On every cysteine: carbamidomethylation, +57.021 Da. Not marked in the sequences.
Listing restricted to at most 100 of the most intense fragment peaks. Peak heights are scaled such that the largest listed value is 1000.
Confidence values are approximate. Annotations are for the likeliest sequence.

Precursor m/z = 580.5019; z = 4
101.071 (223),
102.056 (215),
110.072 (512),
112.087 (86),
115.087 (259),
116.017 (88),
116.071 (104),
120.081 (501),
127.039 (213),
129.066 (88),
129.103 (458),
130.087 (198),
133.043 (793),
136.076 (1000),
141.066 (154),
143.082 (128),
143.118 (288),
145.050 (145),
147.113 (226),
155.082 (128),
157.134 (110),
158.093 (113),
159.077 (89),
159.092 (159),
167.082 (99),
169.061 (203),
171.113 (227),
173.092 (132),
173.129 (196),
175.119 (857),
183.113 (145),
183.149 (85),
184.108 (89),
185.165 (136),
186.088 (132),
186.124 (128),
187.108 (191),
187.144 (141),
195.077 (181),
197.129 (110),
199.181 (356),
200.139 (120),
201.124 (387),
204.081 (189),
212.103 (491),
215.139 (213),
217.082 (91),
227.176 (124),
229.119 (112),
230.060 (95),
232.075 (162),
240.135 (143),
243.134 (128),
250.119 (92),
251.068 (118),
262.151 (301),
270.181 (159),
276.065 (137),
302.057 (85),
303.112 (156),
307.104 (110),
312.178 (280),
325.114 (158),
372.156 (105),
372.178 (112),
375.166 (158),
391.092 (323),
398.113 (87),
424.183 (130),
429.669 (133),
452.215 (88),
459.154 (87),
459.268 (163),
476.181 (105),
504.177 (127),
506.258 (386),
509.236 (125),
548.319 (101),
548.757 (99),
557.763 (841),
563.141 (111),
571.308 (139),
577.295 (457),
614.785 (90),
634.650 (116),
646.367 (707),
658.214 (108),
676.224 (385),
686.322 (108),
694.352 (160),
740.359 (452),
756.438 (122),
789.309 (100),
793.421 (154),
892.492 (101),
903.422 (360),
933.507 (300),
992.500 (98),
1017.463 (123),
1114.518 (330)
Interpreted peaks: y1 at 175.119 | y2 at 312.178 | y4 at 506.258 | y5 at 577.295 | y6 at 740.359 | y7 at 903.422 | y7^2 at 452.215 | y8 at 1017.463 | y8^2 at 509.236 | y9 at 1114.518 | y9^2 at 557.763 | y9^3 at 372.178 | y10^2 at 614.785 | b2 at 276.065 | b3 at 391.092 | b4 at 504.177 | b6 at 676.224 | b7 at 789.309 | y1-17 at 158.093 | b6-18 at 658.214 | a1 at 133.043 | a4 at 476.181 | internal-CAA at 303.112 | internal-PNY at 375.166 | Imm-H at 110.072 | Imm-R-17 at 112.087 | Imm-Y at 136.076
Best hit: CDDIDGLCAANPNYYAGHHR
How sure: high
Molecular formula: C96H139N31O33S2
Precursor mass error: +8.3 ppm
Intensity explained: 41%
Backbone bonds with an ion: 14 of 19
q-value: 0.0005
Measured neutral mass: 2317.978 Da
Order not fixed by the main ion series: C1-D2, D5-G6, C8-A10, G17-H18

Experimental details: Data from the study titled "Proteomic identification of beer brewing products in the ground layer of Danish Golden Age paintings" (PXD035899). The sample: material: painting ground layer (canvas). Enzyme used for proteolysis: trypsin. Fragmentation was carried out by HCD, with Q Exactive HF as the instrument.